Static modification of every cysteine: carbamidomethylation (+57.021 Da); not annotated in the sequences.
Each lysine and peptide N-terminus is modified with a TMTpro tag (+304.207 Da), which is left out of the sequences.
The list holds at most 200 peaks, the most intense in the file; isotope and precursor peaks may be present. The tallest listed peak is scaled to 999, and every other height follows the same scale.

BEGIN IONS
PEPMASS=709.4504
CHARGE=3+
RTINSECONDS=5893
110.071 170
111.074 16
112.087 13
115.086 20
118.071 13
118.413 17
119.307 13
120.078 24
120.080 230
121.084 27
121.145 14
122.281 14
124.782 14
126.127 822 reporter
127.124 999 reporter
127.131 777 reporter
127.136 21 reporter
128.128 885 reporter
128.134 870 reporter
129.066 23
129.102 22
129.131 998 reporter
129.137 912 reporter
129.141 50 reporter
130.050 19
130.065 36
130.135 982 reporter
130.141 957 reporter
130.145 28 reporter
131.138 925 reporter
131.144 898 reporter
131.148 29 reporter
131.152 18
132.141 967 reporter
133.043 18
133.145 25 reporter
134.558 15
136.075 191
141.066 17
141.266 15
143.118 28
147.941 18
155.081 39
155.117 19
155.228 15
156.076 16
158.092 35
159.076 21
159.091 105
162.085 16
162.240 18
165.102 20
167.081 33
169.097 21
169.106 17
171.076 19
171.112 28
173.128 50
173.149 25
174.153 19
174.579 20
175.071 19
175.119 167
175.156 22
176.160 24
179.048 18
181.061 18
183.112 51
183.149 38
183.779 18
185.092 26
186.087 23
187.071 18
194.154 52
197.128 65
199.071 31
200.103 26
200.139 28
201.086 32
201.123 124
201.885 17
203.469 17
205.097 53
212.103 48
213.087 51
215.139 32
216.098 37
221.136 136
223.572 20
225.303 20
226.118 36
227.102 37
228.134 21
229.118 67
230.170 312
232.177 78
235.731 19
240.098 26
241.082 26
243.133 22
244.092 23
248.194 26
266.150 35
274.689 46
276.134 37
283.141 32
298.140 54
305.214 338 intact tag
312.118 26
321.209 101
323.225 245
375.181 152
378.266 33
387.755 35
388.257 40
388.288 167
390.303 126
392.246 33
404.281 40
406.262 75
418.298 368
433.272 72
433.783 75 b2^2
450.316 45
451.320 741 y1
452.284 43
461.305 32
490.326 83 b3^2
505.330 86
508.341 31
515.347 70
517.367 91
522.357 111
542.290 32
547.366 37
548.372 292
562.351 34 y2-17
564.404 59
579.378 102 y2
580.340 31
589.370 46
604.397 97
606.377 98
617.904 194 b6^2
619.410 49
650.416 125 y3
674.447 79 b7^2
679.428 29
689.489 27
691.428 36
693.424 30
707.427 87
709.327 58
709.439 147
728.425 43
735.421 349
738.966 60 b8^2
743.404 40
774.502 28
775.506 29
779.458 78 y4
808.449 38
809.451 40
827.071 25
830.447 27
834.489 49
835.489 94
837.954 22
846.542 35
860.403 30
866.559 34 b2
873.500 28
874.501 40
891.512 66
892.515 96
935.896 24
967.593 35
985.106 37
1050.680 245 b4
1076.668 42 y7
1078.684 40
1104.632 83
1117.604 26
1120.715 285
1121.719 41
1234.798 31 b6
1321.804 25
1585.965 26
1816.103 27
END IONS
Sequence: KELAALLEAQK (99%)
Calculated monoisotopic mass: 2125.3292 Da | Error: +0.1 ppm | Share of listed intensity explained: 61% | Protein: Serine/threonine-protein kinase TAO2 (Taok2, Q6ZQ29) | Taxon: Mus musculus | Precursor neutral mass: 2125.329 Da | Order not fixed by the main ion series: K1-E2, A5-L6
Probable second peptide in the scan: LVSIGAEEIVDGNAK (3+), giving b2 517.367, y2 522.357, b3 604.397, y4 693.424, b5 774.502, y5 808.449

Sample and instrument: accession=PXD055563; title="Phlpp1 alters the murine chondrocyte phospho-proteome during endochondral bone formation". Species: Mus musculus. Sample conditions: material: chondrocytes; extract: total protein (unenriched); fraction: 05. Protease: trypsin. The experiment used Orbitrap Fusion Lumos as its mass spectrometer.